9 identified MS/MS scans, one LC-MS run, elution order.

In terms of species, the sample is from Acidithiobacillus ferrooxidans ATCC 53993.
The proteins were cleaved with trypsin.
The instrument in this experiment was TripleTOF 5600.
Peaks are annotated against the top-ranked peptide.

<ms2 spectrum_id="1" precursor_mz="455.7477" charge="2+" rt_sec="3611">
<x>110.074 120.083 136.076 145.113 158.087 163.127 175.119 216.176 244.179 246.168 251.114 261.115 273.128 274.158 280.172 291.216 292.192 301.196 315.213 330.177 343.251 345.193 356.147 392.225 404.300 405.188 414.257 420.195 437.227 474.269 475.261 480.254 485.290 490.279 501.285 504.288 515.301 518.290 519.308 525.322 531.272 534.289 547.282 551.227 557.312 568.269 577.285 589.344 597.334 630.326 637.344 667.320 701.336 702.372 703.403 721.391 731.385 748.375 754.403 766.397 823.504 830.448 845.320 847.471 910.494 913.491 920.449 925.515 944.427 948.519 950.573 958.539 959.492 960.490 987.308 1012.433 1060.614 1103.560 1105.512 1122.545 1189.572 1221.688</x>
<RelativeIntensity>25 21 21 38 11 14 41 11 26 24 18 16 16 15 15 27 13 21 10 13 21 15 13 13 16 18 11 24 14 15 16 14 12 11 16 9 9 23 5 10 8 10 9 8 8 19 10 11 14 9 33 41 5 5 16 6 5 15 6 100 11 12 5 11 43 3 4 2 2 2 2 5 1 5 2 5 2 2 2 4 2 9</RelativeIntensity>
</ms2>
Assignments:
- 175.12: y1 +R
- 667.32: y6
- 244.18: b1 +(+144.10)-V
- 301.20: b2 +G
- 475.26: b4 +SS
- 910.49: parent
- 120.08: Imm-F
Peptide: (+144.10)-VGSSNFR
Probability: 0.90
Monoisotopic mass: 909.4790 Da
Precursor error: +2.0 ppm
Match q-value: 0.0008

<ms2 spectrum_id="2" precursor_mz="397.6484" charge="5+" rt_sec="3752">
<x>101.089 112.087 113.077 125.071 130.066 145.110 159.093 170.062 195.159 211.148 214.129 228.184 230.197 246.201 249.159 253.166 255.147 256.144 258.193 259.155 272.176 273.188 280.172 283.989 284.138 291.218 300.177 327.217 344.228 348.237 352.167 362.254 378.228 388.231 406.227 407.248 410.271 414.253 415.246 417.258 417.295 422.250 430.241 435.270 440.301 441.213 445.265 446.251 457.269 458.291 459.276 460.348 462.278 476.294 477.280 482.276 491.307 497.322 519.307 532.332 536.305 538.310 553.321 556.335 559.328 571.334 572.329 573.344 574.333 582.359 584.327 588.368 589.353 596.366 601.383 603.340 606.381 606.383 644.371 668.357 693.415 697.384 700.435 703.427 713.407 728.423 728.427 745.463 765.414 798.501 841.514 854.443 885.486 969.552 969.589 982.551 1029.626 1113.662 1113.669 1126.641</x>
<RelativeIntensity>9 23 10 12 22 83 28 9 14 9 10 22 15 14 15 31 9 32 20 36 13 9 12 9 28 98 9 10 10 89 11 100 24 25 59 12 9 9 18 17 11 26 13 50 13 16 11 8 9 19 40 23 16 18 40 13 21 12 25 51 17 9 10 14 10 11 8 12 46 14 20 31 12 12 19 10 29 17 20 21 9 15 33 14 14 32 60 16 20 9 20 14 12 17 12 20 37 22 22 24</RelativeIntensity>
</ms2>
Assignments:
- 291.22: y1 +K(+144.10)
- 362.25: y2 +A
- 477.28: y3 +D
- 574.33: y4 +P
- 1126.64: y8
- 532.33: b2 +(+144.10)-K(+144.10)D
- 589.35: b3 +G
- 745.46: b4 +R
- 249.16: b4+++
- 571.33: b7++ +LPW
- 459.28: y3-H2O
- 713.41: y5-NH3
- 572.33: b3-NH3
- 728.43: b4-NH3
- 841.51: b5-NH3
- 482.28: int(LRPD)
- 112.09: Imm-R-NH3
- 159.09: Imm-W
- 145.11: tag ion
Peptide: (+144.10)-K(+144.10)DGRLPWLRPDAK(+144.10)
Probability: 0.99
Monoisotopic mass: 1983.1743 Da
Precursor error: +15.7 ppm
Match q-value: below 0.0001

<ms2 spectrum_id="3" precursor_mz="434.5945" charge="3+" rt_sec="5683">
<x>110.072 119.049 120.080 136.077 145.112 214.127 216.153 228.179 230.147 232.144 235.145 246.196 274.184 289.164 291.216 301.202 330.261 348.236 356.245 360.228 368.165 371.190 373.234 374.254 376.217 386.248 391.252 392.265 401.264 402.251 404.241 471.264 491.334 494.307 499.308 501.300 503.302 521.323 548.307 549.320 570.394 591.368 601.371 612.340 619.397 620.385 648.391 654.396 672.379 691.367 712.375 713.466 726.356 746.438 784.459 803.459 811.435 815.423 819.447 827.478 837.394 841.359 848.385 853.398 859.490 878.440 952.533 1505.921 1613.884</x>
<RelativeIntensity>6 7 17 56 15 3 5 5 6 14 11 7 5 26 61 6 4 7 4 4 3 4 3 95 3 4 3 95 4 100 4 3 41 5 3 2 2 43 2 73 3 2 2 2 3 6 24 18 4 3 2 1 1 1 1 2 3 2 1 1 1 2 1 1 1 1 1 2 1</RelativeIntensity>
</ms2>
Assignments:
- 291.22: y1 +K(+144.10)
- 392.27: y2 +T
- 491.33: y3 +V
- 654.40: y4 +Y
- 232.14: b1 +(+144.10)-S
- 289.16: b2 +G
- 402.25: b3 +L
- 549.32: b4 +F
- 648.39: b5 +V
- 274.18: y1-NH3
- 374.25: a3
- 521.32: a4
- 360.23: int(LFV)
- 120.08: Imm-F
- 136.08: Imm-Y
Peptide: (+144.10)-SGLFVYVTK(+144.10)
Probability: 0.99
Monoisotopic mass: 1300.7635 Da
Precursor error: -1.4 ppm
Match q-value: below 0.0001

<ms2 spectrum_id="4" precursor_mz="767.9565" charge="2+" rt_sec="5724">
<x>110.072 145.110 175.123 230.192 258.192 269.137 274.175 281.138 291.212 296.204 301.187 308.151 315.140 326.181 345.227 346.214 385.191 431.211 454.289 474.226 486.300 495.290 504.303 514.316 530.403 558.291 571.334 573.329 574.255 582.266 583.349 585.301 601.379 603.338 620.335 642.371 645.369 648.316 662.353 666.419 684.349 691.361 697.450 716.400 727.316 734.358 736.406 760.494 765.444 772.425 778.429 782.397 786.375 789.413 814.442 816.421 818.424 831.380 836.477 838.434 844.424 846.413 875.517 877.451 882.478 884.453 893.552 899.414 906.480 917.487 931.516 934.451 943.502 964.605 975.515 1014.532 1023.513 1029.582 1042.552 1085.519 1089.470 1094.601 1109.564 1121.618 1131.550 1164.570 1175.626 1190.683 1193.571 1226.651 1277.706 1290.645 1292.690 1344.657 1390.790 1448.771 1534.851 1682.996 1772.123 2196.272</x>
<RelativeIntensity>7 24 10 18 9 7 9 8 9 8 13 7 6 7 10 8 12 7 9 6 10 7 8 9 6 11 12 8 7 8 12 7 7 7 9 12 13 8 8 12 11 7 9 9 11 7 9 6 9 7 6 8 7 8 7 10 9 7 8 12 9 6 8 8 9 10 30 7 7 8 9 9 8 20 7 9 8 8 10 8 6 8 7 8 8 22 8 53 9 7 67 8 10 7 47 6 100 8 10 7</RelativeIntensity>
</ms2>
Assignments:
- 893.55: y8
- 964.61: y9 +A
- 1190.68: y11 +PE
- 1277.71: y12 +S
- 258.19: b1 +(+144.10)-I
- 345.23: b2 +S
- 642.37: b5 +PEA
- 583.35: y5-NH3
- 145.11: tag ion
Peptide: (+144.10)-ISPEAPVPVVQVR
Probability: 0.90
Monoisotopic mass: 1533.9001 Da
Precursor error: -1.1 ppm
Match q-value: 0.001

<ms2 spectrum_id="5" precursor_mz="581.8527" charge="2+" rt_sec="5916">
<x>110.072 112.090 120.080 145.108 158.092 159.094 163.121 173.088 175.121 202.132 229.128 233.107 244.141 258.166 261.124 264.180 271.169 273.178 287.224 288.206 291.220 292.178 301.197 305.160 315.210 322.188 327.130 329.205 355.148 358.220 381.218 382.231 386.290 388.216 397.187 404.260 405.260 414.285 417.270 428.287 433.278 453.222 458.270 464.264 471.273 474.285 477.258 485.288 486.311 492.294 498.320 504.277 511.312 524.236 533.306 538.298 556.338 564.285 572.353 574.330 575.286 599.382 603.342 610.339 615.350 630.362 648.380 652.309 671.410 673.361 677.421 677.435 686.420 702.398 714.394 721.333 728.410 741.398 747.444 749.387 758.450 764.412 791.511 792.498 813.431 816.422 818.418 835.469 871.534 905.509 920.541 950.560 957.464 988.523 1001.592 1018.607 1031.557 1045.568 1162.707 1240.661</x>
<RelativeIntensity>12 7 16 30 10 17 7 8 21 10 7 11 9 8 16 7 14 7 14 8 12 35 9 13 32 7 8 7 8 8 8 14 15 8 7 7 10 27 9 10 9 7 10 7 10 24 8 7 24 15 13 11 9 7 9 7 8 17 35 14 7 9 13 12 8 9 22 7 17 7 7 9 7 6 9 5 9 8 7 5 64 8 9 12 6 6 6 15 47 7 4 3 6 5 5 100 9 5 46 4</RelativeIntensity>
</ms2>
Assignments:
- 175.12: y1 +R
- 288.21: y2 +L
- 258.17: y4++ +VQ
- 572.35: y5 +G
- 671.41: y6 +V
- 758.45: y7 +S
- 871.53: y8 +I
- 292.18: b1 +(+144.10)-F
- 405.26: b2 +I
- 492.29: b3 +S
- 648.38: b5 +VG
- 747.44: b6 +V
- 158.09: y1-NH3
- 474.29: b3-H2O
- 630.36: b5-H2O
- 264.18: a1
- 1162.71: parent
- 120.08: Imm-F
- 145.11: tag ion
Peptide: (+144.10)-FISVGVQLR
Probability: 0.99
Monoisotopic mass: 1161.6992 Da
Precursor error: -7.2 ppm
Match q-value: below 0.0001

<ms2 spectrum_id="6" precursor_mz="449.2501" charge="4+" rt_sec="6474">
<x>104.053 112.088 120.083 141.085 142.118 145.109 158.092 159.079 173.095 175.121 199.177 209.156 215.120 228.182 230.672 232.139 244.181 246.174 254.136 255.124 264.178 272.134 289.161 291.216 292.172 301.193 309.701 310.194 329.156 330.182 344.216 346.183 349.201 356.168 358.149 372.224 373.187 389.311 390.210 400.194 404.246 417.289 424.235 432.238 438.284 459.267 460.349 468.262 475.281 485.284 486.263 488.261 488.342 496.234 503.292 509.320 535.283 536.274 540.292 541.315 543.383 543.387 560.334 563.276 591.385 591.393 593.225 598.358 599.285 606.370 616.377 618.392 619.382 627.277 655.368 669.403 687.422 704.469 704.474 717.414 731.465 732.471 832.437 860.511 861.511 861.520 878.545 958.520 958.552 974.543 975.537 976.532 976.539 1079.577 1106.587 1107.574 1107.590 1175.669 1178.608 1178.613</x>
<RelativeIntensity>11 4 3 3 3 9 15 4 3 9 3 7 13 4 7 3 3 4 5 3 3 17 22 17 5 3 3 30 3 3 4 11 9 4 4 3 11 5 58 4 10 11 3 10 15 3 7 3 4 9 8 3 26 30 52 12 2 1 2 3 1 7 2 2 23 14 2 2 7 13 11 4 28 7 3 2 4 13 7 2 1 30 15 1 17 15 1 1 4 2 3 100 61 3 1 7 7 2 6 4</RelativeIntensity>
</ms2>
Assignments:
- 175.12: y1 +R
- 232.14: y2 +G
- 289.16: y3 +G
- 390.21: y4 +T
- 503.29: y5 +L
- 616.38: y6 +I
- 687.42: y7 +A
- 344.22: y7++
- 209.16: b1++ +(+144.10)-K(+144.10)
- 488.34: b2 +A
- 619.38: b3 +M
- 310.19: b3++
- 732.47: b4 +L
- 861.51: b5 +E
- 976.54: b6 +D
- 1107.57: b7 +M
- 1178.61: b8 +A
- 158.09: y1-NH3
- 272.13: y3-NH3
- 373.19: y4-NH3
- 485.28: y5-H2O
- 486.26: y5-NH3
- 598.36: y6-H2O
- 669.40: y7-H2O
- 301.19: b3-H2O++
- 958.52: b6-H2O
- 389.31: a1
- 460.35: a2
- 591.39: a3
- 704.47: a4
- 1079.58: a7
- 104.05: Imm-M
- 112.09: Imm-R-NH3
- 145.11: tag ion
Peptide: (+144.10)-K(+144.10)AMLEDMAILTGGR
Probability: 0.99
Monoisotopic mass: 1792.9783 Da
Precursor error: -3.9 ppm
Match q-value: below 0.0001

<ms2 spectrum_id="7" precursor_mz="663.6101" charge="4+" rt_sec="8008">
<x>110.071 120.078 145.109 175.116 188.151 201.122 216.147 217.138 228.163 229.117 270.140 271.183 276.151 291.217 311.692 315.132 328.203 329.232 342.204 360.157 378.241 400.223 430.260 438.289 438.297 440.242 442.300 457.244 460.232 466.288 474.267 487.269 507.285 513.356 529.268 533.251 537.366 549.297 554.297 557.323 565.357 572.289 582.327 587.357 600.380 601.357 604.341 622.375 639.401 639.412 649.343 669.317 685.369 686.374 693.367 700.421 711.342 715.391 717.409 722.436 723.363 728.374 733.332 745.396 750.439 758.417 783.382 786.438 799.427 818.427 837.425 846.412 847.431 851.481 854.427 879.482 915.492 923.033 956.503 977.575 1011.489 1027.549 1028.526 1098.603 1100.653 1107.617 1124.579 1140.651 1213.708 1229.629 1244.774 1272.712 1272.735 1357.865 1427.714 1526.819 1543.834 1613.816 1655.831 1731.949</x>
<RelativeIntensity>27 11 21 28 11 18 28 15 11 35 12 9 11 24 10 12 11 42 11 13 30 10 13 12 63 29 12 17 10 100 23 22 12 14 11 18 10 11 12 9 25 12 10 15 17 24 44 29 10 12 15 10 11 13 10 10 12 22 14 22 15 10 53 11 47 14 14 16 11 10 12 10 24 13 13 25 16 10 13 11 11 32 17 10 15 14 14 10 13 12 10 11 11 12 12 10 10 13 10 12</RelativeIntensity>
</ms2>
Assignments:
- 175.12: y1 +R
- 745.40: y5
- 487.27: y7++ +ID
- 837.43: y13++
- 216.15: b1 +(+144.10)-A
- 329.23: b2 +L
- 466.29: b3 +H
- 565.36: b4 +V
- 622.38: b5 +G
- 311.69: b5++
- 750.44: b6 +Q
- 879.48: b7 +E
- 440.24: b7++
- 554.30: b9++ +VE
- 728.37: y5-NH3
- 956.50: y7-NH3
- 649.34: y10-NH3++
- 1526.82: y12-H2O
- 1655.83: y13-H2O
- 188.15: a1
- 438.30: a3
- 722.44: a6
- 851.48: a7
- 360.16: int(EVM)
- 110.07: Imm-H
- 145.11: tag ion
Peptide: (+144.10)-ALHVGQEVEVMILDIDEERRR
Probability: 0.99
Monoisotopic mass: 2650.3983 Da
Precursor error: +4.9 ppm
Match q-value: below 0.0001

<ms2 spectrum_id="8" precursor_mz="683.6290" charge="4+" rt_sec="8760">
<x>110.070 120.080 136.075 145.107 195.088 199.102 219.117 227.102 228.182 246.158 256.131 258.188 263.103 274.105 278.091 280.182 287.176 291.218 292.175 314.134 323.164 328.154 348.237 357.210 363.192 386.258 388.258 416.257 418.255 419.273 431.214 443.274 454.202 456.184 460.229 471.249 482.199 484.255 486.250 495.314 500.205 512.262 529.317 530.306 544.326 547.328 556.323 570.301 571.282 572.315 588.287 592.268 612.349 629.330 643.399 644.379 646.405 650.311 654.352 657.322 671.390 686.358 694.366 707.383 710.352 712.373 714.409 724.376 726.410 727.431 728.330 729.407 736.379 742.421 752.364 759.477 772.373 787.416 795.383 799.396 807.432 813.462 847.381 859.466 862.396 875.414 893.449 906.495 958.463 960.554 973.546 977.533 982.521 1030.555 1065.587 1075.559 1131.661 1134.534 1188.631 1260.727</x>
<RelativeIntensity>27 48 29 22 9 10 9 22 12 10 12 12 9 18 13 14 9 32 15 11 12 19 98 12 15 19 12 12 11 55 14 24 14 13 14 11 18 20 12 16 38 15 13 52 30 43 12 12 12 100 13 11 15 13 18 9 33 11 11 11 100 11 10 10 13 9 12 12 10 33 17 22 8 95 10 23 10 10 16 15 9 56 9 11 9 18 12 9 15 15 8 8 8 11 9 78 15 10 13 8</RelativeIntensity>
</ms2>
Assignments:
- 291.22: y1 +K(+144.10)
- 348.24: y2 +G
- 419.27: y3 +A
- 547.33: y4 +Q
- 646.41: y5 +V
- 759.48: y6 +L
- 1131.66: y10
- 386.26: b2 +(+144.10)-LQ
- 443.27: b3 +G
- 572.32: b4 +E
- 671.39: b5 +V
- 742.42: b6 +A
- 813.46: b7 +A
- 1075.56: b9 +FD
- 1188.63: b10 +I
- 530.31: y4-NH3
- 654.35: b5-NH3
- 544.33: a4
- 227.10: int(PE)
- 263.10: int(FD)
- 274.11: int(TGD)
- 314.13: int(SPE)
- 328.15: int(PET)
- 120.08: Imm-F
Peptide: (+144.10)-LQGEVAAFDIVSPETGDVLVQAGK(+144.10)
Probability: 0.99
Monoisotopic mass: 2730.4683 Da
Precursor error: +6.8 ppm
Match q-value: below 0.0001

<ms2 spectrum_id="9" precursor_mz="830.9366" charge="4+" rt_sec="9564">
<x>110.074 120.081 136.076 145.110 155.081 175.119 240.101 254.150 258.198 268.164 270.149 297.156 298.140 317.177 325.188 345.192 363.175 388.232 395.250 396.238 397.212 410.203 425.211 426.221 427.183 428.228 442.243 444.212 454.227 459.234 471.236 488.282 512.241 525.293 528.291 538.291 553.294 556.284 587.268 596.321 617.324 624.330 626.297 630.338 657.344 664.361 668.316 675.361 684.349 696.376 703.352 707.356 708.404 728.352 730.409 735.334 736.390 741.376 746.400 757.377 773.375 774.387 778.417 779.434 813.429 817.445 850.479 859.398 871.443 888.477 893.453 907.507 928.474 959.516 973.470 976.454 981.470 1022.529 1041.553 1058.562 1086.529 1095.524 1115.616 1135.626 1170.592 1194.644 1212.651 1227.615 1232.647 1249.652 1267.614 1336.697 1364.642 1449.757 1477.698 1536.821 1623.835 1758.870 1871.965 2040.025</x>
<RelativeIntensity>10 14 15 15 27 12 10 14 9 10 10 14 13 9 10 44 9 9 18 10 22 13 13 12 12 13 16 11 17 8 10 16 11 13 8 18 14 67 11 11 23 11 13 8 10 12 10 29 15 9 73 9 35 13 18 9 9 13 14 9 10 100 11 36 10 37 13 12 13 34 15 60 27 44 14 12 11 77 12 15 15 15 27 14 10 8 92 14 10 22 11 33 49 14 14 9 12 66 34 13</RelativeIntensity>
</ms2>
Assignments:
- 175.12: y1 +R
- 425.21: y3 +SY
- 538.29: y4 +L
- 708.40: y6 +GL
- 779.43: y7 +A
- 850.48: y8 +A
- 907.51: y9 +G
- 1022.53: y10 +D
- 1135.63: y11 +I
- 1249.65: y12 +N
- 1336.70: y13 +S
- 1449.76: y14 +I
- 1536.82: y15 +S
- 1623.84: y16 +S
- 345.19: b2 +(+144.10)-AE
- 442.24: b3 +P
- 556.28: b4 +N
- 703.35: b5 +F
- 774.39: b6 +A
- 871.44: b7 +P
- 928.47: b8 +G
- 1041.55: b9 +L
- 1170.59: b10 +E
- 1227.62: b11 +G
- 1232.65: y12-NH3
- 757.38: b6-NH3
- 528.29: a4
- 675.36: a5
- 746.40: a6
- 268.16: int(PGL)
- 454.23: int(PGLEG)
- 120.08: Imm-F
- 136.08: Imm-Y
- 145.11: tag ion
Peptide: (+144.10)-AEPNFAPGLEGVAATQSSISNIDGAAGLLSYR
Probability: 0.99
Monoisotopic mass: 3319.6806 Da
Precursor error: +11.0 ppm
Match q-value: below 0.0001